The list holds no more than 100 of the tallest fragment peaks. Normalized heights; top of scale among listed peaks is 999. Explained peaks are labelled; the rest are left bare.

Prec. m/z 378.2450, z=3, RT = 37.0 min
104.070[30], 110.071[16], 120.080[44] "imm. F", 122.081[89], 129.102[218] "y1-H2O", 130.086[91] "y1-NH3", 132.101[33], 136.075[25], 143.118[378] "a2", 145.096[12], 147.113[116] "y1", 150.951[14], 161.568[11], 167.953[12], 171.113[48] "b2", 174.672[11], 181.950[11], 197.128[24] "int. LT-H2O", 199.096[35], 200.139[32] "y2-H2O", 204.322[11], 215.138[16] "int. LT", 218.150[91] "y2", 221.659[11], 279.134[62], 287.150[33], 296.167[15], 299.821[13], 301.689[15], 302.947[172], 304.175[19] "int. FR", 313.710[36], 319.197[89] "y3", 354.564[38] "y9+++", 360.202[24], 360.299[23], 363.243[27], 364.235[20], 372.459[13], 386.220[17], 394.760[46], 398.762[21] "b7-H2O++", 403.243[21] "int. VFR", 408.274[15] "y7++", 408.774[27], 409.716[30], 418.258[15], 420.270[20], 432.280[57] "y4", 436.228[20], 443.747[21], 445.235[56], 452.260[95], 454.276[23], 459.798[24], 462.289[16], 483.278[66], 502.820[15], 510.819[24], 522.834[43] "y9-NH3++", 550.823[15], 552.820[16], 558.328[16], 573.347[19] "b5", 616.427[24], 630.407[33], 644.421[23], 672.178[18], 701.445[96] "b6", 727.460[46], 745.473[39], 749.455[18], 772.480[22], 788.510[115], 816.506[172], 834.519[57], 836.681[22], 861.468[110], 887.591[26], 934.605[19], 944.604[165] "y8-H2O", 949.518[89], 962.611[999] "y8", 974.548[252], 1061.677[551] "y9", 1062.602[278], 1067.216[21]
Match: AVFRVKLTAK
Estimated probability: 0.99
Elemental formula: C53H93N15O12
Calculated mass: 1131.7128 Da
Precursor error: +0.3 ppm
Bonds covered: 8 of 9
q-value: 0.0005
From protein: Transmembrane protein 131 (TMEM131, Q92545)
Precursor neutral mass: 1131.713 Da

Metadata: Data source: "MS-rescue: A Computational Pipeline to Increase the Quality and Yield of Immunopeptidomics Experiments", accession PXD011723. Sample source (organism): Homo sapiens. Enzyme field: none; sample not digested. Instrument for these spectra: Orbitrap Fusion Lumos.